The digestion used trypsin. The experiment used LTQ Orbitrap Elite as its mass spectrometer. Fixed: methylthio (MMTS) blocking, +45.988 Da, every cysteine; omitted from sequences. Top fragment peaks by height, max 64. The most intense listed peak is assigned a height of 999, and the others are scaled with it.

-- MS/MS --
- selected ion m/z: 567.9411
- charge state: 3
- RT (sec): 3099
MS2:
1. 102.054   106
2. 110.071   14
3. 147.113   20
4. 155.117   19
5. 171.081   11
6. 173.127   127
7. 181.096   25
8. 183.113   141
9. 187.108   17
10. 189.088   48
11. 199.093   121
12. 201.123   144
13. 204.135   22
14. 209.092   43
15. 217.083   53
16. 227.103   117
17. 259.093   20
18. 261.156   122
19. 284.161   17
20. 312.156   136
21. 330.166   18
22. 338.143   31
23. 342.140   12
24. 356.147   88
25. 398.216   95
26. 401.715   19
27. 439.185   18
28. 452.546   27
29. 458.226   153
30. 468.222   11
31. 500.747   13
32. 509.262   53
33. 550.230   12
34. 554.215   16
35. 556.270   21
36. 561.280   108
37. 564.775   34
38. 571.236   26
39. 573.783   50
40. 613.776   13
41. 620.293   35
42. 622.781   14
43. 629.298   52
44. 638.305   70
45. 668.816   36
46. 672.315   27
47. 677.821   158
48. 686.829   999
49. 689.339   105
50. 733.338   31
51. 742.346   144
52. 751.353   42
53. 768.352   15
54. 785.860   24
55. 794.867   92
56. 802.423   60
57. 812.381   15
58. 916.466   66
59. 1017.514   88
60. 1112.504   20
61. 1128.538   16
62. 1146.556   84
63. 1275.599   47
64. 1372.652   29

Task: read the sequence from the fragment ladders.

With m/z 567.9411 and charge 3+, the precursor has a neutral mass of 1700.801 Da.

The y series is read from the C-terminus and starts from water plus a proton (19.018):
y1 147.113: +128.095 = K
y2 204.135: +57.022 = G
y3 261.156: +57.021 = G
y4 398.216: +137.060 = H
y5 561.280: +163.064 = Y
y6 689.339: +128.059 = Q
y7 802.423: +113.084 = L/I
y8 916.466: +114.043 = N
y9 1017.514: +101.048 = T
y10 1146.556: +129.042 = E
y11 1275.599: +129.043 = E
y12 1372.652: +97.053 = P
Mass difference, last y ion to MH+: 329.16 = a stretch that the mass alone does not identify

b fragments, read from the N-terminus, starting with one proton (1.007):
b2 201.123: +200.116 = a gap that may be L/I + S, or T + V (this step gives no order)
b3 330.166: +129.043 = E

Combined: <gap 200.116>EPEETNLQYHGGK. These steps give only the mass of each gap. Mass does not tell L from I, so L stands for either.

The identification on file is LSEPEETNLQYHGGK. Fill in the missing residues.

LS weighs 200.116, for the gap of 200.116.
Peptide mass: 1700.801 Da (calculated).

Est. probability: 99%
Assignments:
m/z 686.83: y12²⁺
m/z 677.82: y12-H2O²⁺
m/z 458.23: y12³⁺
m/z 201.12: b2
m/z 742.35: y13-H2O²⁺
m/z 183.11: b2-H2O
m/z 312.16: b3-H2O
m/z 173.13: a2
m/z 261.16: y3
m/z 227.10: EP internal
m/z 561.28: y5
m/z 102.05: immonium E
m/z 689.34: y6
m/z 398.22: y4
m/z 794.87: y14²⁺
m/z 356.15: EPE internal
m/z 1017.51: y9
m/z 1146.56: y10
m/z 638.31: y11²⁺
m/z 916.47: y8
m/z 802.42: y7
m/z 509.26: y9²⁺
m/z 217.08: SE internal
m/z 629.30: y11-H2O²⁺
m/z 573.78: y10²⁺
m/z 189.09: SE-CO internal
m/z 1275.60: y11
m/z 209.09: EP-H2O internal
m/z 751.35: y13²⁺
m/z 564.78: y10-H2O²⁺
m/z 1372.65: y12
m/z 672.32: y6-NH3
m/z 571.24: PEETN internal
m/z 785.86: y14-H2O²⁺
m/z 204.14: y2
m/z 259.09: EE internal
m/z 147.11: y1
m/z 401.72: y7²⁺
m/z 330.17: b3
m/z 187.11: y2-NH3
m/z 1128.54: y10-H2O
m/z 110.07: immonium H
m/z 500.75: y9-NH3²⁺